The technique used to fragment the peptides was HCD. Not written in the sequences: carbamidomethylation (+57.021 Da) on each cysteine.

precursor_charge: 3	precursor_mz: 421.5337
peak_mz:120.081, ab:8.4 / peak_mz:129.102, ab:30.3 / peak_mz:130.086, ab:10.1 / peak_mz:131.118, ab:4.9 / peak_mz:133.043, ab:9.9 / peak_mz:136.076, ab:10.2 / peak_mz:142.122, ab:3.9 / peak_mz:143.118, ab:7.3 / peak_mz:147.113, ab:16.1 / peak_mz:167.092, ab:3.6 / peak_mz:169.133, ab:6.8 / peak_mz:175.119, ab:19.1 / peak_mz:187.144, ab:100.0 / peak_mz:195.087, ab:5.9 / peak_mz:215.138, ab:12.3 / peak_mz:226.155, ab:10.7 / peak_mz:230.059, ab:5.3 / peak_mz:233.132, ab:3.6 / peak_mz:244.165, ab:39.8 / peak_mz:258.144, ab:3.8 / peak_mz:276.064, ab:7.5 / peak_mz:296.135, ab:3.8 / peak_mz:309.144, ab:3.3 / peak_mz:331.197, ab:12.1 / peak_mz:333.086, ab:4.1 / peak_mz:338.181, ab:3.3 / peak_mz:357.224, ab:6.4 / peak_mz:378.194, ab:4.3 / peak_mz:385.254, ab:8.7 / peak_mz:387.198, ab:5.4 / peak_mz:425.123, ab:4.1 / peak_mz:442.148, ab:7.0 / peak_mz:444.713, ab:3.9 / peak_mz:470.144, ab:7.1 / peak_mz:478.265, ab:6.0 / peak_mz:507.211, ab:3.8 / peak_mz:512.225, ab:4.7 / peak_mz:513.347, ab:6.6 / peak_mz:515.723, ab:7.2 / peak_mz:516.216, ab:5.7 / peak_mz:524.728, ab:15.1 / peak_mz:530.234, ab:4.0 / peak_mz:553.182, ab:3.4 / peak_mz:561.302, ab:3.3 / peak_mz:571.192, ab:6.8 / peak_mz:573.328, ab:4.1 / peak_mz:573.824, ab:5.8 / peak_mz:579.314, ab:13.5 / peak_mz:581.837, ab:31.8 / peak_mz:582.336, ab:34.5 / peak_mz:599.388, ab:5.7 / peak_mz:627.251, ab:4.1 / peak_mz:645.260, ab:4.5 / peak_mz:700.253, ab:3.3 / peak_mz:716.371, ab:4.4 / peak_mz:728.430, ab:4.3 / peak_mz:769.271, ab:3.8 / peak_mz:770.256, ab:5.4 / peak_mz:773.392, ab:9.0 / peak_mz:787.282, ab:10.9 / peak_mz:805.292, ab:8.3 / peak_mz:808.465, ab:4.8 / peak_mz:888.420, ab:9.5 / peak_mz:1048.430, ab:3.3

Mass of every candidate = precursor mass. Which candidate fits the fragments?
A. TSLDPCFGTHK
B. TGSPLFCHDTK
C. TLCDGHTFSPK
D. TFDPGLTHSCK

Answer: C (TLCDGHTFSPK).

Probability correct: 0.99
What each peak is: 120.081 is imm. F, 129.102 is y1-H2O, 130.086 is y1-NH3, 133.043 is imm. C(cam), 147.113 is y1, 167.092 is internal GH-CO, 187.144 is a2, 195.087 is internal GH, 215.138 is b2, 226.155 is y2-H2O, 244.165 is y2, 276.064 is internal CD, 296.135 is internal GHT, 331.197 is y3, 333.086 is internal CDG, 378.194 is y7-H2O(2+), 387.198 is y7(2+), 444.713 is y8(2+), 470.144 is internal CDGH, 478.265 is y4, 515.723 is y9-H2O(2+), 516.216 is y9-NH3(2+), 524.728 is y9(2+), 561.302 is y5-H2O, 579.314 is y5, 716.371 is y6, 773.392 is y7, 888.420 is y8